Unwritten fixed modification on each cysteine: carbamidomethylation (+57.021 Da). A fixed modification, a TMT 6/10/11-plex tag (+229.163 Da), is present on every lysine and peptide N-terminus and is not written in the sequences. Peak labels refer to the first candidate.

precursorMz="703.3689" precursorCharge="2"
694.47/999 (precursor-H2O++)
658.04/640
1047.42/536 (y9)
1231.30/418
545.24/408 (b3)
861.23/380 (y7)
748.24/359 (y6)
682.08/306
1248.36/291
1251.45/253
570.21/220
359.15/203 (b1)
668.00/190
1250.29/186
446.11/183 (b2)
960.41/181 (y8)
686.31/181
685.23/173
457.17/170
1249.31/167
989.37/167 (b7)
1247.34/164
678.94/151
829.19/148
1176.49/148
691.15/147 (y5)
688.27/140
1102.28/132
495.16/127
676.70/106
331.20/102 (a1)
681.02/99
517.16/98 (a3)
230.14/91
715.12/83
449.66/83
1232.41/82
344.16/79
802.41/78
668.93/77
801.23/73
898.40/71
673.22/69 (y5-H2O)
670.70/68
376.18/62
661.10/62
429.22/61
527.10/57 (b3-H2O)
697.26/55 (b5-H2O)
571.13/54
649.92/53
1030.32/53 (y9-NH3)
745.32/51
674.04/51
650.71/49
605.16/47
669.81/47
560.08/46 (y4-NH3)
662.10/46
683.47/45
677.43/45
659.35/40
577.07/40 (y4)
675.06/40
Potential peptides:
1) ESVLGNCLER: 99%
Precursor error: -0.1 ppm | Share of listed intensity explained: 41% | From protein: Serine/threonine-protein kinase SIK3 (Sik3, Q6P4S6) | Protein positions: 1220-1229 | Species: Mus musculus | Order not fixed by the main ion series: L8-R10

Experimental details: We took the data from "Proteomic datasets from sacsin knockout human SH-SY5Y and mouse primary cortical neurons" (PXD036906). The sample is from Mus musculus. Cleavage enzyme: trypsin. Peptide fragmentation: CID. Low-resolution MS/MS; allow 0.5 m/z on fragment masses.